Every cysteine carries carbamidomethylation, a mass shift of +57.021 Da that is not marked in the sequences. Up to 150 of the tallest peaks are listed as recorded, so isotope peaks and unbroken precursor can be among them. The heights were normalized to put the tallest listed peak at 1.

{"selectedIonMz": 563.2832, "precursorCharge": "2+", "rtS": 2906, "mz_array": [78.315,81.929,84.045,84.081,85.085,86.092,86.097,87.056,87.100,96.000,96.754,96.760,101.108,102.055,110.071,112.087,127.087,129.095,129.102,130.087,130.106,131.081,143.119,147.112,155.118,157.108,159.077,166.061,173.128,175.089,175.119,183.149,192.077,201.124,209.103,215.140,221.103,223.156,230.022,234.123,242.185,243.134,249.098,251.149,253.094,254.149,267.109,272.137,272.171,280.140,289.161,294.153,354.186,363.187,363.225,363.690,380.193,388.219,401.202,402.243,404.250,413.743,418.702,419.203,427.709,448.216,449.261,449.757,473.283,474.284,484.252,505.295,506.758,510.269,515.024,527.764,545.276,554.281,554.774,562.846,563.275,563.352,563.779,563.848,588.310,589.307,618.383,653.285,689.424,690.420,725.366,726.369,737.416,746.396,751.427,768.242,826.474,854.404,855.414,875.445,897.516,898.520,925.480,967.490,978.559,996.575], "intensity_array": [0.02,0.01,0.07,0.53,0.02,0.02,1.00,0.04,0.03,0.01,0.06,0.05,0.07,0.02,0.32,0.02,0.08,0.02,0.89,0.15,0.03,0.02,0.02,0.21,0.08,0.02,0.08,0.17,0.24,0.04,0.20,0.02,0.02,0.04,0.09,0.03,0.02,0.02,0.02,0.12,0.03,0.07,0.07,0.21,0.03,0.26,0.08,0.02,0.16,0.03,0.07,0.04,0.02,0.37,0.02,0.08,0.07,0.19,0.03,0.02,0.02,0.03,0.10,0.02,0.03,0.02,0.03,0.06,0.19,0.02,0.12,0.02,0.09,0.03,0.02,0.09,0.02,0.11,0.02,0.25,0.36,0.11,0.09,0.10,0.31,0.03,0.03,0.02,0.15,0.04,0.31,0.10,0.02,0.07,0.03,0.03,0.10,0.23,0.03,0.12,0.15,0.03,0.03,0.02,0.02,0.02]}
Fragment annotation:
ion	m/z
Imm-E-H2O	84.045
Imm-L/I	86.097
Imm-N	87.056
Imm-L/I isotope	87.100
Imm-E	102.055
Imm-H	110.071
Imm-R-NH3	112.087
a2+	131.081
y1-H2O+	157.108
b2+	159.077
int. SI-CO	173.128
y1+	175.119
int. SI	201.124
int. IE-CO	215.140
int. IE	243.134
int. EH-H2O	249.098
int. HD	253.094
b3-H2O+	254.149
int. EH	267.109
y2-NH3+	272.137
y2+	289.161
y6-H2O++	354.186
y6++	363.187
y6++ isotope	363.690
int. IEH	380.193
b4+	401.202
y3+	402.243
y7-H2O++	418.702
y7-H2O++ isotope	419.203
y7++	427.709
y4+	473.283
y4+ isotope	474.284
y8++	484.252
y9++	527.764
precursor-H2O++	554.281
precursor-NH3++	554.774
y5+	588.310
b6+	653.285
y6+	725.366
y6+ isotope	726.369
y7+	854.404
y7+ isotope	855.414
y8+	967.490
Suggested sequence: ASIEHDAINR [0.90]
Mods: none | Chemical formula: C46H76N16O17 | Precursor error: -5.0 ppm | Share of listed intensity explained: 48% | Bonds covered: 9 of 9 | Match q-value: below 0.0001 | Source protein: Uncharacterized protein (TRIADDRAFT_24598, B3RUE9) | Position in protein: 475-484 | Order taken from the database: none
Probably mixed in: KVAHALTSGLK, charge 2, m/z 562.84; its peaks: y1+ 147.112, y4+ 404.250, y5+ 505.295, y6+ 618.383, y8+ 826.474, y9+ 897.516

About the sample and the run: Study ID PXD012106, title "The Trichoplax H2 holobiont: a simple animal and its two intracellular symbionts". Origin (species): Trichoplax sp. H2. Protein cleavage by trypsin. The fragmentation method was HCD, and the measurements were made on Q Exactive.